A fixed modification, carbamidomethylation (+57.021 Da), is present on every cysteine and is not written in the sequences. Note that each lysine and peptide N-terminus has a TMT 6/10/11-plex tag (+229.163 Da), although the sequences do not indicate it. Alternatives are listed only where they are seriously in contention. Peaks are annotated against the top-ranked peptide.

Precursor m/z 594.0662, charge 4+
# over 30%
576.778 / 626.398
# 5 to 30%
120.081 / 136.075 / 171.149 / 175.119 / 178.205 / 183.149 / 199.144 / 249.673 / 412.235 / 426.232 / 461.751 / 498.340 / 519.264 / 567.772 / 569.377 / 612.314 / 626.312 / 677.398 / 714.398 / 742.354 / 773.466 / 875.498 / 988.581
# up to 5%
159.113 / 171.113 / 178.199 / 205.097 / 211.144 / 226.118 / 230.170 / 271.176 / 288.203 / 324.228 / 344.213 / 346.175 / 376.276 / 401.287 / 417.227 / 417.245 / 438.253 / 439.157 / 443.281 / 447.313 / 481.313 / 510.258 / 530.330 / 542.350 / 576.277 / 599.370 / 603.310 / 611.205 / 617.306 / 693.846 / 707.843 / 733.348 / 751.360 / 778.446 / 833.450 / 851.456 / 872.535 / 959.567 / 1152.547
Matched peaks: imm(F) 120.081 | imm(Y) 136.075 | int. VV-CO 171.149 | y1 175.119 | int. PI-CO 183.149 | int. VV 199.144 | int. FG 205.097 | int. PI 211.144 | int. GAP 226.118 | intact tag 230.170 | y4++ 249.673 | y2-NH3 271.176 | y2 288.203 | int. PIL 324.228 | b1 344.213 | y3 401.287 | b6-H2O++ 417.227 | b6++ 426.232 | int. DHAD 439.157 | b2 443.281 | b7++ 461.751 | y4-NH3 481.313 | y4 498.340 | b8-H2O++ 510.258 | b8++ 519.264 | b3 542.350 | b9-H2O++ 567.772 | y5 569.377 | b9++ 576.778 | b4 599.370 | b10-H2O++ 617.306 | b10++ 626.312 | y6 626.398 | b11++ 707.843 | b5 714.398 | b12-H2O++ 742.354 | b12++ 751.360 | y7 773.466 | b6-H2O 833.450 | b6 851.456 | y8 872.535 | y9 959.567 | b9 1152.547
Putative IDs: {"NVVGDHADDVYSVFGAPILR": "99%"}
Formula: C104[13C]4H166N27[15N]O32
Monoisotopic mass: 2372.2327 Da
Precursor error: +1.2 ppm
Explained intensity: 81%
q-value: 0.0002
Protein's organism: Mus musculus
Neutral mass: 2372.236 Da
Residues whose order the peaks leave open: none

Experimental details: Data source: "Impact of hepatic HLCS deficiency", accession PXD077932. organism=Mus musculus. The sample: run type: fraction series; material: liver; genotype: Hlcs floxed; time: 24 h fasted; tmt mix: eGFP-injected control and iCre-injected Hlcs liver knockout; fraction: 5. Enzyme used for proteolysis: trypsin. Instrument: Orbitrap Fusion Lumos, HCD.